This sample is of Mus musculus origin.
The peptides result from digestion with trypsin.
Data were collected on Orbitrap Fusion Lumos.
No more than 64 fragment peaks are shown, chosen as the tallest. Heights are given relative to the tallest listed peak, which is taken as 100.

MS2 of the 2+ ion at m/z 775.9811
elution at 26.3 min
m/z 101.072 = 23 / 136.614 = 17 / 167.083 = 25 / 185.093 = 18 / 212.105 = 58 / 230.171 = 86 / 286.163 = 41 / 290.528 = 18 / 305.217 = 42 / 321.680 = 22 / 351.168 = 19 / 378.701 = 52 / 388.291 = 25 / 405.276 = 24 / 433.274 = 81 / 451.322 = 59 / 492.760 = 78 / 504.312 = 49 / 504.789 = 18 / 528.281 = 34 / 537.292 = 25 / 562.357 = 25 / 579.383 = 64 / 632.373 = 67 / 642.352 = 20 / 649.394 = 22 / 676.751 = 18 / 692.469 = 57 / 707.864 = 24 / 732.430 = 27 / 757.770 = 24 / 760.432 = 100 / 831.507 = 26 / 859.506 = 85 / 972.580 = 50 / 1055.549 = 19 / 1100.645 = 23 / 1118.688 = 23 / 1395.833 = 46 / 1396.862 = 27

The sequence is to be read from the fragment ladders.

Converting the precursor at m/z 775.9811 (2+) to neutral mass gives 1549.948 Da.

The y ions, taken from the C-terminus, build up from water plus a proton (19.018):
y1 451.322: +432.304 = K(+304.21)
y2 579.383: +128.061 = Q
y3 692.469: +113.086 = L/I
y? 1118.688: +426.219 = unidentified residues
Interval from the last y ion to the full peptide (MH+): 432.27 = Q with the terminal +304.21

b series, read from the N-terminus, beginning at a proton (1.007):
b1 433.274: +432.267 = Q with the terminal +304.21
b2 504.312: +71.038 = A
b3 632.373: +128.061 = Q
b4 760.432: +128.059 = Q
b5 859.506: +99.074 = V
b6 972.580: +113.074 = L/I
b7 1100.645: +128.065 = Q
MH+ minus water minus the last b ion: 432.30 = K(+304.21)

The peptide comes out as [TMTpro]-QAQQVIQK[TMTpro], calculated mass 1549.944 Da. These steps cannot tell L from I.

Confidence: 99%
Peak identities:
  101.072 imm(Q)
  305.217 intact tag
  405.276 a1
  433.274 b1
  451.322 y1
  504.312 b2
  562.357 y2-NH3
  579.383 y2
  632.373 b3
  692.469 y3
  760.432 b4
  831.507 a5
  859.506 b5
  972.580 b6
  1100.645 b7
  1118.688 y7